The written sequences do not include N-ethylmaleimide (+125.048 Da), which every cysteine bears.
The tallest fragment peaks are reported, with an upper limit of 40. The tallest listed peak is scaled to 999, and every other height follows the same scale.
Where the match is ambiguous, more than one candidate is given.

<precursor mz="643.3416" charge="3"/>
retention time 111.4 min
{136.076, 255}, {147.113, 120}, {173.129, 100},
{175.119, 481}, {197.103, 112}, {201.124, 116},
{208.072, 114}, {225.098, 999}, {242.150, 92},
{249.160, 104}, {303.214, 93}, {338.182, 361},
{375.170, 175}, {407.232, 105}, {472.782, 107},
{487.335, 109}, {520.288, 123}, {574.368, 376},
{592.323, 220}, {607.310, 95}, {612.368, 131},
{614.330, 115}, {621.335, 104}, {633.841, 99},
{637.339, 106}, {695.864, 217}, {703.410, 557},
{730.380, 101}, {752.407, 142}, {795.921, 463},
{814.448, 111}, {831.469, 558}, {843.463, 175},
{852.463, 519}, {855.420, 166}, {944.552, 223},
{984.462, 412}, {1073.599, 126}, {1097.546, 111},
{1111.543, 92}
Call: SHLSLSTEELQESALKR
How sure: high
PTMs: none
Error: +1.0 ppm
Explained intensity: 82%
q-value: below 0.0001
Measured neutral mass: 1927.003 Da
Order not fixed by the main ion series: S6-E8, A14-L15
Peak assignments: internal LS-CO = 173.129 | y1 = 175.119 | a2 = 197.103 | internal LS = 201.124 | b2 = 225.098 | internal LQ = 242.150 | y2 = 303.214 | b3 = 338.182 | y7-H2O²⁺ = 407.232 | y8²⁺ = 472.782 | y4 = 487.335 | b5-H2O = 520.288 | y5 = 574.368 | y16³⁺ = 614.330 | prec-H2O³⁺ = 637.339 | y12²⁺ = 695.864 | y6 = 703.410 | y13²⁺ = 752.407 | y14²⁺ = 795.921 | y7-NH3 = 814.448 | y7 = 831.469 | y15-H2O²⁺ = 843.463 | y15²⁺ = 852.463 | b8 = 855.420 | y8 = 944.552 | b9 = 984.462 | y9 = 1073.599 | b10 = 1097.546

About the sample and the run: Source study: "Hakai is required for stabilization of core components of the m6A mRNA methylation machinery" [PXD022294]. Species: Drosophila melanogaster. Experimental condition: strain: S2R+; material: cells; genotype: control knockdown (lacZ dsRNA). Enzyme: trypsin. MS2 spectra: HCD, acquired on Q Exactive Plus.